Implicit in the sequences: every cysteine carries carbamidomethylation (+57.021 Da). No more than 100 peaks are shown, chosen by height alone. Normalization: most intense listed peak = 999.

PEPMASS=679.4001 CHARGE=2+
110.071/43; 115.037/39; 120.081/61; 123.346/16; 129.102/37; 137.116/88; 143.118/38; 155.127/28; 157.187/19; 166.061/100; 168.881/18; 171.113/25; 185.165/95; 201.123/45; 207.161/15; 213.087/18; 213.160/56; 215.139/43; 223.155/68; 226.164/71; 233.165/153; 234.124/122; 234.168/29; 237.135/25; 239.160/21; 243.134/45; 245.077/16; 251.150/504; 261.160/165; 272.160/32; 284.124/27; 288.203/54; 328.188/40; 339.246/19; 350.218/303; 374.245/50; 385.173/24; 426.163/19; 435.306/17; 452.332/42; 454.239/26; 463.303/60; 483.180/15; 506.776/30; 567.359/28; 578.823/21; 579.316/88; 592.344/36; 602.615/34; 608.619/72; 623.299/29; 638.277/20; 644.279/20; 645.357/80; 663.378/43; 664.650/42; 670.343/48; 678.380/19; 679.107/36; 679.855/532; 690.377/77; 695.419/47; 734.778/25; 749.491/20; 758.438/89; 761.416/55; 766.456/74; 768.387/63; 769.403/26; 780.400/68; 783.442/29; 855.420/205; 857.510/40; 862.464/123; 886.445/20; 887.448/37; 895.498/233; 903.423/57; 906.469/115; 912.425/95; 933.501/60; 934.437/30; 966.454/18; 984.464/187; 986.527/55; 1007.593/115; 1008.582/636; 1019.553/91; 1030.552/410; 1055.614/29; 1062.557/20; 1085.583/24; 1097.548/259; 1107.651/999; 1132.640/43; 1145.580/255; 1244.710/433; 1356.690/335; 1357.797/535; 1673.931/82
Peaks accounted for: 1107.651 is y10; 1008.582 is y9; 1357.797 is prec; 251.150 is b2; 1244.710 is y11; 350.218 is b3; 895.498 is y8; 906.469 is b8; 185.165 is internal-VL-CO; 1019.553 is b9; 137.116 is y1-H2O; 766.456 is y7; 226.164 is y2; 223.155 is a2; 463.303 is b4; 213.160 is internal-VL; 695.419 is y6; 243.134 is internal-LE; 215.139 is internal-LE-CO; 663.378 is b6; 110.071 is imm(H); 1132.640 is b10; 452.332 is y4; 592.344 is b5; 567.359 is y5; 155.127 is y1; 237.135 is internal-HV; 339.246 is y3; 435.306 is y4-NH3
Potential peptides:
- IHVLEAQDLIAK[Label:13C(6)15N(2)] | 99%
Mods: a heavy SILAC label on K12 | Theoretical neutral mass: 1356.7856 Da | Precursor mass error: -0.0 ppm | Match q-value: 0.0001 | From protein: Extended synaptotagmin-1 (ESYT1, Q9BSJ8) | Position in protein: 651-662 | Measured neutral mass: 1356.786 Da

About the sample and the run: Species sampled: Homo sapiens. Experimental condition: strain: Jurkat T cells with heavy-labelled Raji B cells; material: PD-1-OST affinity-purified complexes from cell lysate; extract: Strep-Tactin affinity purification. Protease for the digest: trypsin. Spectra were acquired on Orbitrap Fusion Lumos. Multiply charged fragments may be listed at their singly charged m/z, since the data were charge-deconvoluted.